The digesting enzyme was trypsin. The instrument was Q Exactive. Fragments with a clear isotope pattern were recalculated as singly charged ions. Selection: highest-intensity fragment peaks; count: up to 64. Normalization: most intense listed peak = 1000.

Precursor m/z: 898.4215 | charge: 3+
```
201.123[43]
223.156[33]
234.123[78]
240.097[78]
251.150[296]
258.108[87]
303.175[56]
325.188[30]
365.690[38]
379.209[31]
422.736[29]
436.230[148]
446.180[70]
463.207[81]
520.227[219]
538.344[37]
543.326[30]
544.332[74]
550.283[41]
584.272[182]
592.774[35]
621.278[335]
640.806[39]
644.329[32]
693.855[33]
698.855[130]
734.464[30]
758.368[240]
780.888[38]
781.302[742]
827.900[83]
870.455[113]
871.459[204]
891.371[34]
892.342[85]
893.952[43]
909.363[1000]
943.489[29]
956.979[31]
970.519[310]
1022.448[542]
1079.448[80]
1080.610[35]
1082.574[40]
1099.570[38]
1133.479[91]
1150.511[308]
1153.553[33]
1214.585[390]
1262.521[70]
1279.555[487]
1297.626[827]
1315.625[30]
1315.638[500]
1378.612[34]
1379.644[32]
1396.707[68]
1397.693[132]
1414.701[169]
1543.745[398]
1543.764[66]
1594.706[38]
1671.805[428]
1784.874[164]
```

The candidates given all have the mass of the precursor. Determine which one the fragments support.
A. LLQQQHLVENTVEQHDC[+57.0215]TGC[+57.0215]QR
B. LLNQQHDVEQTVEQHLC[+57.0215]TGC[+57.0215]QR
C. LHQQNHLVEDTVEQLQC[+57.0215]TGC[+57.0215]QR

Answer: C
Matched ions (b and y): 6 for A, 6 for B and 26 for C.

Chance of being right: 99%
Assignments: 303.175 -> y2+; 463.207 -> y3+; 520.227 -> y4+; 621.278 -> y5+; 781.302 -> y6+; 909.363 -> y7+; 1022.448 -> y8+; 1150.511 -> y9+; 1279.555 -> y10+; 1378.612 -> y11+; 1594.706 -> y13+; 251.150 -> b2+; 379.209 -> b3+; 758.368 -> b6+; 871.459 -> b7+; 436.230 -> b7++; 970.519 -> b8+; 1099.570 -> b9+; 550.283 -> b9++; 1214.585 -> b10+; 1315.638 -> b11+; 1414.701 -> b12+; 1543.745 -> b13+; 1671.805 -> b14+; 1784.874 -> b15+; 956.979 -> b16++; 446.180 -> y3-NH3+; 892.342 -> y7-NH3+; 1133.479 -> y9-NH3+; 1262.521 -> y10-NH3+; 1297.626 -> b11-H2O+; 1396.707 -> b12-H2O+; 1397.693 -> b12-NH3+; 698.855 -> b12-H2O++; 827.900 -> b14-NH3++; 223.156 -> a2+; 201.123 -> internal-TV; 240.097 -> internal-EQ-H2O; 258.108 -> internal-EQ